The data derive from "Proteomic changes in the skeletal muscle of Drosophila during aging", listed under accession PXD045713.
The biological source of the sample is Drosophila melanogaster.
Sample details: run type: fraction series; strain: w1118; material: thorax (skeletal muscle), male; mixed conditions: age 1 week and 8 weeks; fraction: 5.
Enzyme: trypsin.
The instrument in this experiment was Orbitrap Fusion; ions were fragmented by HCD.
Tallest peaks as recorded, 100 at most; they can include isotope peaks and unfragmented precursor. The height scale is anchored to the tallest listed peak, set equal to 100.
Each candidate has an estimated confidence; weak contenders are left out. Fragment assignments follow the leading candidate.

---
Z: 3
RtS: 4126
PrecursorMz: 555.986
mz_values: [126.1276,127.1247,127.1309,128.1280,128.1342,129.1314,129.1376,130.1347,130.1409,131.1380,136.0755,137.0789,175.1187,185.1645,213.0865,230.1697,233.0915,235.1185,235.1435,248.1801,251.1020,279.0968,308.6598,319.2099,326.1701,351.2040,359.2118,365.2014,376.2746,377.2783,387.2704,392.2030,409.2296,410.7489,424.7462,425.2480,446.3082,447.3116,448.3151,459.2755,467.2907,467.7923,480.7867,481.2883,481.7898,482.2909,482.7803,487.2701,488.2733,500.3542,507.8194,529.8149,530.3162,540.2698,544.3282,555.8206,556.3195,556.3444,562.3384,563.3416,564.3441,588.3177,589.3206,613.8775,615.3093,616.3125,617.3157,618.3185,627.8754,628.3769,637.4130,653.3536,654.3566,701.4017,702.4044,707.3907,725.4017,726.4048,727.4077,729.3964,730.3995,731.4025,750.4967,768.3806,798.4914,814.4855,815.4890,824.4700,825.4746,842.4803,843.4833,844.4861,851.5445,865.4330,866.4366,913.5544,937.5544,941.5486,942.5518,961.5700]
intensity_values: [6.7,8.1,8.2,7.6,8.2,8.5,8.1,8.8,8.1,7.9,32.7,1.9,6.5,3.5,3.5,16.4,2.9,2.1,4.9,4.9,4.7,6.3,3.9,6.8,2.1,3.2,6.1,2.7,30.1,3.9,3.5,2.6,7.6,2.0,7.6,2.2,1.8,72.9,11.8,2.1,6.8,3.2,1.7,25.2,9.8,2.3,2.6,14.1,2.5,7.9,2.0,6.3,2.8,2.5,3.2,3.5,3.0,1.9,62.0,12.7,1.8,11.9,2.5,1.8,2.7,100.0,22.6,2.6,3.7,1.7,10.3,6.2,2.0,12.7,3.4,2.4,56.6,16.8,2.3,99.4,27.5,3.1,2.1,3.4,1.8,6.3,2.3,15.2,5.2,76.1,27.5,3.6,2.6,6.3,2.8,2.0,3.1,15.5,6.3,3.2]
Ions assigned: 126.13: tag reporter, 127.12: tag reporter, 127.13: tag reporter, 128.13: tag reporter, 128.13: tag reporter, 129.13: tag reporter, 129.14: tag reporter, 130.13: tag reporter, 130.14: tag reporter, 131.14: tag reporter, 136.08: Y immonium, 137.08: Y immonium M+1, 230.17: tag ion, 251.10: int YD-28, 279.10: int YD, 359.21: b1, 376.27: y1, 377.28: y1 M+1, 447.31: y2, 448.32: y2 M+1, 459.28: a2, 487.27: b2, 488.27: b2 M+1, 544.33: y3-18, 562.34: y3, 563.34: y3 M+1, 564.34: y3 M+2, 588.32: a3, 589.32: a3 M+1, 616.31: b3, 617.32: b3 M+1, 618.32: b3 M+2, 701.40: a4, 702.40: a4 M+1, 707.39: y4-18, 725.40: y4, 726.40: y4 M+1, 727.41: y4 M+2, 729.40: b4, 730.40: b4 M+1, 731.40: b4 M+2, 814.49: a5, 815.49: a5 M+1, 824.47: y5, 825.47: y5 M+1, 842.48: b5, 843.48: b5 M+1, 844.49: b5 M+2, 913.55: a6, 937.55: y6, 941.55: b6, 942.55: b6 M+1
Matches:
* (+229.16)-EQEILVYDAK(+229.16) [99%]
PTMs: a TMT 6/10/11-plex tag on the N-terminus and a TMT 6/10/11-plex tag on K10
Formula: C70[13C]8H126N14[15N]2O23
Calculated mass: 1664.9391 Da
Matched intensity: 81%
From protein: Protein hook (hook, Q24185)
Species: Drosophila melanogaster
Precursor neutral mass: 1664.936 Da
Stretches of unproven order: none